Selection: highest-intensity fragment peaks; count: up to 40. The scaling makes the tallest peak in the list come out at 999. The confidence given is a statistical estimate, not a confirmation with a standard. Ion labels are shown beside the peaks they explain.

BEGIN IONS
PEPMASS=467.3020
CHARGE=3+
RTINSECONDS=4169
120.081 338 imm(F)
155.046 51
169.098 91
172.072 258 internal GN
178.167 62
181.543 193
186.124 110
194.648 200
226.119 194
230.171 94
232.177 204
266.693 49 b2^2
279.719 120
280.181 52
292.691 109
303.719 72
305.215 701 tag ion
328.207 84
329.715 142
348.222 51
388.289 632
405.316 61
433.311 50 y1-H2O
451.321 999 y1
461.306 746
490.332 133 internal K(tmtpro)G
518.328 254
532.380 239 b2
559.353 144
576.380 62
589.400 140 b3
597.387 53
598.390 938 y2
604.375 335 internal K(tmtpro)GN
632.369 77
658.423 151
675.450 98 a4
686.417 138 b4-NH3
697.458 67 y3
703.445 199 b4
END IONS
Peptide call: VK(tmtpro)GNVFK(tmtpro) [very strong]
Modified residues: a TMTpro tag on K2 and a TMTpro tag on K7; Molecular formula: C53[13C]14H112N12[15N]4O15; Precursor error: -0.2 ppm; Matched intensity: 54%; Backbone bonds with an ion: 5 of 6; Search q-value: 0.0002; Source protein: Large ribosomal subunit protein eL19 (Rpl19, P84099); Residues: 127-133; Precursor neutral mass: 1398.884 Da; Residues whose order the peaks leave open: V1-K2

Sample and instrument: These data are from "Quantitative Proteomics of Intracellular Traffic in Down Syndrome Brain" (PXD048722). The sample under study is from Mus musculus. Conditions of this sample: strain: Ts65Dn x B6C3F1 offspring; material: cerebral cortex synaptic fraction; extract: Triton-insoluble synaptic fraction. enzyme=trypsin. Instrument | Orbitrap Fusion.